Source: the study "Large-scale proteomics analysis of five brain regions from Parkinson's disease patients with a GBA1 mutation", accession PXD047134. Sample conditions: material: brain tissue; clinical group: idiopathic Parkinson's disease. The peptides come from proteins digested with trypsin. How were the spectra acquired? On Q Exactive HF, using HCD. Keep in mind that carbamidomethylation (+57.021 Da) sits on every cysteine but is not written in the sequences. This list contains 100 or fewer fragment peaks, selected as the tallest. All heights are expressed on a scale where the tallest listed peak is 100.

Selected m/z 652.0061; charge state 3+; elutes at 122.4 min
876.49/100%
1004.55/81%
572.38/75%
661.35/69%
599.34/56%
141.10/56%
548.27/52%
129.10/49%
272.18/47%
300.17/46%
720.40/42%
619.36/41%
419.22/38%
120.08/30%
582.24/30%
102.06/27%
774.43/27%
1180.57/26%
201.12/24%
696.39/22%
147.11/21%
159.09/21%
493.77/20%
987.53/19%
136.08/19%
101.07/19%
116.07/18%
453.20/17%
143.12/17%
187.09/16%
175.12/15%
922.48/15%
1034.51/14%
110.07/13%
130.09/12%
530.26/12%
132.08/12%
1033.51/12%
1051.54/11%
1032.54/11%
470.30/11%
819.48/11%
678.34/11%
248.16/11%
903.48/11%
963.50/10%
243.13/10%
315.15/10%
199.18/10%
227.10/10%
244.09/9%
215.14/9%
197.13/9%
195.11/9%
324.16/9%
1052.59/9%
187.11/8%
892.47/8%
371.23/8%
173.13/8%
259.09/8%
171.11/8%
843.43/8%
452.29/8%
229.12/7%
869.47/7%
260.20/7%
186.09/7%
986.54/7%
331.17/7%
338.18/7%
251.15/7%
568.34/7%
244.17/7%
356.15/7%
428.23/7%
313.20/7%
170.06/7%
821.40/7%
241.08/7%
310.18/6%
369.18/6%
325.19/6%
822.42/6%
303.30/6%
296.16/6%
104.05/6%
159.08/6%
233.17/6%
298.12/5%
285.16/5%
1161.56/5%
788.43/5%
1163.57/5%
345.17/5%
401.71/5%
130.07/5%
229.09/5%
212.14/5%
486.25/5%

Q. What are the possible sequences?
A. DLKLEPPEEEIIEGNTK [firm, 99%]

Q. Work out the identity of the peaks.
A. 147.11 -> y1 | 248.16 -> y2 | 419.22 -> y4 | 548.27 -> y5 | 661.35 -> y6 | 331.17 -> y6^2 | 774.43 -> y7 | 903.48 -> y8 | 1161.56 -> y10 | 678.34 -> y12^2 | 229.12 -> b2 | 470.30 -> b4 | 599.34 -> b5 | 300.17 -> b5^2 | 696.39 -> b6 | 922.48 -> b8 | 1051.54 -> b9 | 1180.57 -> b10 | 129.10 -> y1-H2O | 130.09 -> y1-NH3 | 116.07 -> y2-NH3^2 | 345.17 -> y3-NH3 | 530.26 -> y5-H2O | 452.29 -> b4-H2O | 1033.51 -> b9-H2O | 1034.51 -> b9-NH3 | 201.12 -> a2 | 324.16 -> int. EPP | 356.15 -> int. PEE | 371.23 -> int. KLE | 453.20 -> int. EPPE | 582.24 -> int. PPEEE | 102.06 -> imm. E

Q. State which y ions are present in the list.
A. y1, y2, y4, y5, y6, y7, y8, y10 and y12.

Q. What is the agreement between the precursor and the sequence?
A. That is an error of +1.1 ppm, since the calculated m/z is 652.0054.

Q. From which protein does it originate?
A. N-terminal EF-hand calcium-binding protein 1 (NECAB1, Q8N987), residues 232 to 248.

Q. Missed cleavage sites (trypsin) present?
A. 1, C-terminal to K3.